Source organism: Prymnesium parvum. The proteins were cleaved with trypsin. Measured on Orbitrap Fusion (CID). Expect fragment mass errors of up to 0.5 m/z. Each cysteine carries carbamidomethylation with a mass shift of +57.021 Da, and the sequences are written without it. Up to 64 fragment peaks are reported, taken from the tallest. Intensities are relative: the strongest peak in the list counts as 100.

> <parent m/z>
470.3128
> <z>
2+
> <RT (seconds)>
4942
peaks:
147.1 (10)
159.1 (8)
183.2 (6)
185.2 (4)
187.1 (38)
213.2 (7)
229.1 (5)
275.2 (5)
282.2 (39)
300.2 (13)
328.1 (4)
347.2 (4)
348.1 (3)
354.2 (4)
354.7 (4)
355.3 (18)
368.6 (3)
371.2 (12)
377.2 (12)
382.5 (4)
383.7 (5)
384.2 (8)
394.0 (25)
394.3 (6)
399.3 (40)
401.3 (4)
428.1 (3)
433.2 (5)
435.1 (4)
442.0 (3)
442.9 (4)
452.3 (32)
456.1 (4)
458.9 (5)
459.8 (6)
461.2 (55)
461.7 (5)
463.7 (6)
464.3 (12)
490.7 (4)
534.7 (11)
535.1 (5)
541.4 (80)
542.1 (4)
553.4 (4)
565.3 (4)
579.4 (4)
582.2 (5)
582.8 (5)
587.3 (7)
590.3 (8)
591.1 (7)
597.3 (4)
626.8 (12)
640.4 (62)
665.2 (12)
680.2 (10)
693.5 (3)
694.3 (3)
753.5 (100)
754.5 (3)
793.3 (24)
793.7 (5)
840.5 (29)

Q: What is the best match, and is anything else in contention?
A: VSIVPILAK
Certainty: 0.99

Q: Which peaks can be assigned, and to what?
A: y1 at 147.1; a2 at 159.1; b2 at 187.1; b3-H2O at 282.2; b3 at 300.2; a4 at 371.2; y7++ at 377.2; b4 at 399.3; precursor-H2O++ at 461.2; y5 at 541.4; y6 at 640.4; y7 at 753.5; y7 isotope at 754.5; y8 at 840.5

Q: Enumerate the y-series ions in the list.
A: y1, y5, y6, y7 and y8.

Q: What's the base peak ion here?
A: The m/z 753.5 peak is y7, meaning the last 7 residues (IVPILAK), charge 1+.